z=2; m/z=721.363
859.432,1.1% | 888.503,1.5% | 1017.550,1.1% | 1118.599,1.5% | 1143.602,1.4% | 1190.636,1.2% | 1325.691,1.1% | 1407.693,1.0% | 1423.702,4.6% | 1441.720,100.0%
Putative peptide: DHATEELGDLK[hydroxyisobutyryl]K
Est. probability: 0.30
Close rivals: DHATEELGDLKK[hydroxyisobutyryl] (confidence 0.10); another sequence or form (confidence 0.60)
The site of the modification is ambiguous.
Peaks accounted for under the best match: 888.50 is y(7)+ | 1017.55 is y(8)+ | 1118.60 is y(9)+ | 1441.72 is precursor+

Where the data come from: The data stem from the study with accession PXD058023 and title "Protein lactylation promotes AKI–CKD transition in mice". The analysed material came from Mus musculus. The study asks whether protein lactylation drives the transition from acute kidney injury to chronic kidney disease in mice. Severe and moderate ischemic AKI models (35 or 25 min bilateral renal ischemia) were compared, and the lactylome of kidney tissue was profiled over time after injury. Sample conditions: material: kidney. Protease for the digest: trypsin. The instrument in this experiment was timsTOF Pro. Fragments with a clear isotope pattern were recalculated as singly charged ions.